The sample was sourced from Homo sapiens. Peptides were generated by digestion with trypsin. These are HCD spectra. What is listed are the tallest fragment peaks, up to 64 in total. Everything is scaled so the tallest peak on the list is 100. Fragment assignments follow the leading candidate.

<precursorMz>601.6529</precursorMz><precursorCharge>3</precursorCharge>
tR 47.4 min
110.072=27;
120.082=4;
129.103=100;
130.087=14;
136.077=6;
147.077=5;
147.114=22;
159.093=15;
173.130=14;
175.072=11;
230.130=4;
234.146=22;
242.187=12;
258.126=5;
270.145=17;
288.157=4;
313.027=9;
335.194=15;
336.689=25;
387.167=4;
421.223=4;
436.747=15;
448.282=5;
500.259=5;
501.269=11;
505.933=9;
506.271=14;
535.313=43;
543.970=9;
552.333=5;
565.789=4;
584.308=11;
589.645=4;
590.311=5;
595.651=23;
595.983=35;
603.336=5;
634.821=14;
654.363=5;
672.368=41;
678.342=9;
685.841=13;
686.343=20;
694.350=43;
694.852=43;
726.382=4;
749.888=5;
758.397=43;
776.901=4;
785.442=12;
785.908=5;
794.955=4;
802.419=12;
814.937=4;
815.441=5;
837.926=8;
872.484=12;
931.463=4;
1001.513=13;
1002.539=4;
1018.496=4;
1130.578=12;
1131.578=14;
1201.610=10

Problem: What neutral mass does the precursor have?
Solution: From (m/z − 1.00728) × 3 we get 1801.937 Da.

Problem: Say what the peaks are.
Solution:
- y1, 147.114
- y2, 234.146
- y3, 335.194
- y4, 448.282
- y5, 535.313
- y6, 672.368
- y6^2, 336.689
- y7, 785.442
- y8, 872.484
- y8^2, 436.747
- y9^2, 501.269
- y10, 1130.578
- y10^2, 565.789
- y11, 1201.610
- y12^2, 694.350
- y13^2, 758.397
- y13^3, 505.933
- y14^2, 814.937
- b2, 175.072
- b3, 288.157
- b7, 802.419
- b8, 931.463
- b9, 1018.496
- b10, 1131.578
- b11^2, 634.821
- b12^2, 678.342
- y1-H2O, 129.103
- y1-NH3, 130.087
- y3-H2O^2, 159.093
- y6-H2O, 654.363
- y12-NH3^2, 685.841
- y13-NH3^2, 749.888
- b3-H2O, 270.145
- b14-NH3^2, 776.901
- a2, 147.077
- p-H2O^3, 595.651
- p-NH3^3, 595.983
- int. WA-CO, 230.130
- int. IK, 242.187
- int. WA, 258.126
- int. WAE, 387.167
- imm. H, 110.072
- y13^3 M+1, 506.271
- y12-NH3^2 M+1, 686.343
- y12^2 M+1, 694.852
- y14^2 M+1, 815.441

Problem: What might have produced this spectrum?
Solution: SSIKWAEESLHSLTSK - confident, 99%